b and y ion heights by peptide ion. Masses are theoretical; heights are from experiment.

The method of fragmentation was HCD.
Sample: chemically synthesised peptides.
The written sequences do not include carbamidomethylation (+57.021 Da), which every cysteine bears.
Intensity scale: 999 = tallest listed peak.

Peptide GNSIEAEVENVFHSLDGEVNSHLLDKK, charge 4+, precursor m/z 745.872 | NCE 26
{147.113, 62} [y1]
{172.072, 203} [b2]
{259.104, 219} [b3]
{275.208, 187} [y2]
{372.188, 62} [b4]
{501.230, 31} [b5]
{527.306, 16} [y9^2]
{613.651, 16} [y16^3]
{620.338, 62} [y11^2]
{684.688, 16} [y18^3]
{727.703, 140} [y19^3]
{760.725, 250} [y20^3]
{777.910, 78} [y14^2]
{803.740, 297} [y21^3]
{827.419, 702} [y22^3]
{846.439, 78} [y15^2]
{864.417, 281} [b24^3]
{870.433, 999} [y23^3]
{908.128, 234} [y24^3]
{919.973, 78} [y16^2]
{937.138, 203} [y25^3]
{954.537, 47} [y8]
{1026.529, 94} [y18^2]
{1091.050, 109} [y19^2]
{1140.585, 78} [y20^2]
{1205.106, 47} [y21^2]
{1240.624, 62} [y22^2]
{1305.146, 16} [y23^2]

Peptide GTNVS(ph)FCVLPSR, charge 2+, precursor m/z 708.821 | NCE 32
{159.076, 30} [b2]
{175.119, 260} [y1]
{262.151, 50} [y2]
{273.119, 120} [b3]
{359.204, 999} [y3]
{372.188, 40} [b4]
{472.288, 470} [y4]
{571.356, 240} [y5]
{731.387, 430} [y6]
{878.455, 220} [y7]

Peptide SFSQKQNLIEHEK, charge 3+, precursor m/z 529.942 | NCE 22
{207.111, 355} [y3^2]
{235.108, 178} [b2]
{410.701, 44} [b7^2]
{467.243, 89} [b8^2]
{542.257, 111} [y4]
{569.814, 44} [y9^2]
{633.844, 44} [y10^2]
{655.341, 178} [y5]
{677.360, 999} [y11^2]
{820.395, 44} [b7]
{933.479, 22} [b8]

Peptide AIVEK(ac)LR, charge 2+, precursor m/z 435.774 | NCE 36
{175.119, 180} [y1]
{185.128, 210} [b2]
{284.197, 40} [b3]
{288.203, 60} [y2]
{413.239, 20} [b4]
{458.309, 280} [y3]
{587.351, 529} [y4]
{686.420, 999} [y5]
{799.504, 20} [y6]

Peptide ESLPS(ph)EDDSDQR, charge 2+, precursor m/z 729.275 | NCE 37
{175.119, 160} [y1]
{217.082, 140} [b2]
{303.178, 999} [y2]
{418.204, 50} [y3]
{505.237, 320} [y4]
{564.696, 130} [y9^2]
{620.263, 260} [y5]
{735.290, 240} [y6]
{864.333, 140} [y7]